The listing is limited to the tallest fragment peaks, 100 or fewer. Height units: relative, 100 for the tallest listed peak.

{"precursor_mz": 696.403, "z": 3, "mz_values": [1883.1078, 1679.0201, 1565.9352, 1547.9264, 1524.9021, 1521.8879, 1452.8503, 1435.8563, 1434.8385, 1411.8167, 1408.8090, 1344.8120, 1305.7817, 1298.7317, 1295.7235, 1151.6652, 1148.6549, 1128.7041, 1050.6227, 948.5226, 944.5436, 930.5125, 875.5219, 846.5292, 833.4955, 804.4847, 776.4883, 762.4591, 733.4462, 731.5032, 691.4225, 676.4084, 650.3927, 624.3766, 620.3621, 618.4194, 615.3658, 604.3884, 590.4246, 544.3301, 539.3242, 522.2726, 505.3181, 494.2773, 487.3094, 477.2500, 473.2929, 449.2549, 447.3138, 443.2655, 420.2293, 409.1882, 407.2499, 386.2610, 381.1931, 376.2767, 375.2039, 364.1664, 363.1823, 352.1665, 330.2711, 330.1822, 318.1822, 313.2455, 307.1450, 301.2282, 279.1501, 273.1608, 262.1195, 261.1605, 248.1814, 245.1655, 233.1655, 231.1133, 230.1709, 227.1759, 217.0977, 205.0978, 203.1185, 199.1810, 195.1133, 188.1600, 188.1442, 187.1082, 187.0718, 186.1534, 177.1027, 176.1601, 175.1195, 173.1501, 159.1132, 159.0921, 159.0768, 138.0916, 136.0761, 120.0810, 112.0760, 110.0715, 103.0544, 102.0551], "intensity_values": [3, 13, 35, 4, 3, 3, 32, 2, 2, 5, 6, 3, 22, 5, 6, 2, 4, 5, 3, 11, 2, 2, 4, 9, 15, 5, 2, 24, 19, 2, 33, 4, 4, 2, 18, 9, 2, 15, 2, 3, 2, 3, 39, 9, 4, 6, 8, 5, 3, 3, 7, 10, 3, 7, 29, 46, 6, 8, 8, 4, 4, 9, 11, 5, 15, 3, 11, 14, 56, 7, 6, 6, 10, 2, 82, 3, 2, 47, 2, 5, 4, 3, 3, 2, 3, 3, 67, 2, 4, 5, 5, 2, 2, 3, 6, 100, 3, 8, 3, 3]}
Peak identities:
ion	m/z
y1	376.28
y2	505.32
y3	604.39
y4	691.42
y5	762.46
y6	833.50
y7	948.52
y8	1305.78
y9	1452.85
y10	1565.94
y11	1679.02
y13	1883.11
b2	205.10
b3	262.12
b4	409.19
b5	522.27
y2-18	487.31
y7-18	930.51
y9-18	1434.84
y10-18	1547.93
a2	177.10
a4	381.19
a5	494.28
internal-AS	159.08
internal-SV-28	159.11
internal-DA	187.07
internal-SV	187.11
internal-IL-28	199.18
internal-IL	227.18
internal-FI-28	233.17
internal-FI	261.16
internal-GFI	318.18
internal-FGF	352.17
internal-K(+229.16)D	473.29
internal-K(+229.16)DA	544.33
internal-K(+229.16)DAA	615.37
internal-LFK(+229.16)	618.42
internal-FK(+229.16)D	620.36
internal-ILFK(+229.16)	731.50
internal-LFK(+229.16)D	733.45
Imm-E	102.06
Imm-F	120.08
cleaved tag	230.17
Top hit: GFGFILFK(+229.16)DAASVEK(+229.16)
Reliability: 99%
Mods: a TMT 6/10/11-plex tag on K8 and a TMT 6/10/11-plex tag on K15 | Formula: C94[13C]8H157N19[15N]2O25 | Bonds covered: 13 of 14 | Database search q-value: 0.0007 | From protein: Heterogeneous nuclear ribonucleoprotein A/B (HNRNPAB, Q99729) | Residues: 111-125 | Species: Homo sapiens | Neutral mass: 2086.187 Da

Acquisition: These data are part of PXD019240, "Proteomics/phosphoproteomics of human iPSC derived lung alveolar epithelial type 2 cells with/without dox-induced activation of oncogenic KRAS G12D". The sample under study is from Homo sapiens. Experimental condition: strain: iPSC line with NKX2-1 GFP and SFTPC tdTomato reporters; material: iPSC-derived alveolar epithelial type 2 cells; genotype: doxycycline-inducible KRAS G12D in AAVS1; extract: whole proteome; tmt mix: doxycycline vs vehicle. Digestion enzyme: trypsin. What were the spectra measured on? Q Exactive HF-X. Peaks come from MaxQuant's processed lists, in which most multiply charged fragments are given as 1+.